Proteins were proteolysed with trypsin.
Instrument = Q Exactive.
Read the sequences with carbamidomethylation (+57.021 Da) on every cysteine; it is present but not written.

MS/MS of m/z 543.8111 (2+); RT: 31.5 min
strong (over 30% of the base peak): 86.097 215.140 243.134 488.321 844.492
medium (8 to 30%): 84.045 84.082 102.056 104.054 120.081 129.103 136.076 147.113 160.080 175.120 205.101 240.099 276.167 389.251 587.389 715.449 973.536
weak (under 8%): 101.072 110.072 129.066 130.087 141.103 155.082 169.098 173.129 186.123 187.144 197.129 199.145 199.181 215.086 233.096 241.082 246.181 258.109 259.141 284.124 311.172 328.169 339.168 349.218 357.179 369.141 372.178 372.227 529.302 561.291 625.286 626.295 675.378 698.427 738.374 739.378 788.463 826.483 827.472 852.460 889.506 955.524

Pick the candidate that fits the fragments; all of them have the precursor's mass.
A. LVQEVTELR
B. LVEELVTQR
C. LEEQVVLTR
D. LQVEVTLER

LEEQVVLTR, candidate C. The matched b and y ions number 2 for A, 2 for B, 10 for C and 2 for D.

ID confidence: 99%
Annotation: Imm-E-H2O at 84.045, Imm-L/I at 86.097, Imm-Q at 101.072, Imm-E at 102.056, y1 at 175.120, int(VV) at 199.145, a2 at 215.140, int(EQ-H2O) at 240.099, b2 at 243.134, int(EQ) at 258.109, y2-NH3 at 259.141, y2 at 276.167, int(EQV-H2O) at 339.168, int(EQV) at 357.179, b3 at 372.178, y3-NH3 at 372.227, y3 at 389.251, y4 at 488.321, y5 at 587.389, y6-NH3 at 698.427, y6 at 715.449, y7-H2O at 826.483, y7-NH3 at 827.472, y7 at 844.492, y8-H2O at 955.524, y8 at 973.536